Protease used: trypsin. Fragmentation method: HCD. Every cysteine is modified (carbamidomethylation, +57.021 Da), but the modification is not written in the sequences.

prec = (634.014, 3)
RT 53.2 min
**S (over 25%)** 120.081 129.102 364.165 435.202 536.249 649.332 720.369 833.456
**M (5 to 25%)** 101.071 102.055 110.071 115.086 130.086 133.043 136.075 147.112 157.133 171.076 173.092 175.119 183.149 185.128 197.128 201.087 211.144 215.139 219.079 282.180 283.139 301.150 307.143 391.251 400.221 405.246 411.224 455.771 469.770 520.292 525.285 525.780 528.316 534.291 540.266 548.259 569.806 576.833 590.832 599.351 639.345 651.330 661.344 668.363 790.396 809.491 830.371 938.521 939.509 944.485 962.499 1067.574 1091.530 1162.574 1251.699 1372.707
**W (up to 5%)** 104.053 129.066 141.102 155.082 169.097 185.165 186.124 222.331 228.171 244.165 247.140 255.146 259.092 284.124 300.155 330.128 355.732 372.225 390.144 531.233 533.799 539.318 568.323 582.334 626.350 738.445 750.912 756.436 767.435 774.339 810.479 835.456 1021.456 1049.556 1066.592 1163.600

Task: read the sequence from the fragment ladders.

The uncharged mass of the precursor at m/z 634.014 (3+) is 1899.020 Da.

y series | from C-terminus | start H2O + H+ (19.018):
y1 147.112: +128.094 = K
y2 307.143: +160.031 = C(+57.02)
y3 364.165: +57.022 = G
y4 435.202: +71.037 = A
y5 536.249: +101.047 = T
y6 649.332: +113.083 = L/I
y7 720.369: +71.037 = A
y8 833.456: +113.087 = L/I
y9 962.499: +129.043 = a mass that would fit E
y10 1091.530: +129.031 = E
y11 1162.574: +71.044 = A
y13 1372.707: +210.133 = a gap that fits L/I + P (order open)
Remaining mass between the last y ion and MH+: 527.32 = a stretch of undetermined residues

b ladder, starting at 1.007 for a proton, read from the N-terminus:
b2 186.124: +185.117 = a gap that fits G + K (order open)
b3 301.150: +115.026 = D
b4 400.221: +99.071 = V
b5 528.316: +128.095 = K
b7 738.445: +210.129 = a gap that fits L/I + P (order open)
b8 809.491: +71.046 = A
b9 938.521: +129.030 = E
b10 1067.574: +129.053 = a mass that would fit E
b12 1251.699: +184.125 = a gap that fits A + L/I (order open)

These steps get as far as {185.117}DVK{210.129}AE{129.053}LALTAGCK, leaving the gaps open. Any L could be I.

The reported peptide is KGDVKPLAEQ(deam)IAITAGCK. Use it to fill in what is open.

KG weighs 185.116, for the gap of 185.117.
PL weighs 210.137, for the gap of 210.129.
Q(deam) weighs 129.043, for the gap of 129.053.
Calculated mass 1899.014 Da; observed 1899.020 Da.

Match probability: 99%
Ion assignments:
- y1, 147.112
- y2, 307.143
- y3, 364.165
- y4, 435.202
- y5, 536.249
- y6, 649.332
- y7, 720.369
- y8, 833.456
- y9, 962.499
- y10, 1091.530
- y11, 1162.574
- y13, 1372.707
- y14^2+, 750.912
- b2, 186.124
- b3, 301.150
- b4, 400.221
- b5, 528.316
- b7, 738.445
- b8, 809.491
- b8^2+, 405.246
- b9, 938.521
- b9^2+, 469.770
- b10, 1067.574
- b10^2+, 534.291
- b11^2+, 590.832
- b12, 1251.699
- b12^2+, 626.350
- y1-H2O, 129.102
- y1-NH3, 130.086
- y9-H2O, 944.485
- b2-NH3, 169.097
- b3-H2O, 283.139
- b3-NH3, 284.124
- b10-H2O, 1049.556
- b10-H2O^2+, 525.285
- b10-NH3^2+, 525.780
- a4, 372.225
- AG-CO internal, 101.071
- AG internal, 129.066
- TA-H2O internal, 155.082
- LA-CO internal, 157.133
- TA internal, 173.092
- PL-CO internal, 183.149
- LA internal, 185.128
- IT-H2O internal, 197.128
- AE internal, 201.087
- PL internal, 211.144
- IT internal, 215.139
- VK internal, 228.171
- EQ(deam) internal, 259.092
- PLA internal, 282.180
- AEQ(deam) internal, 330.128
- TAGC internal, 390.144
- PLAE internal, 411.224
- PLAEQ(deam) internal, 540.266
- immonium E, 102.055
- immonium C(cam), 133.043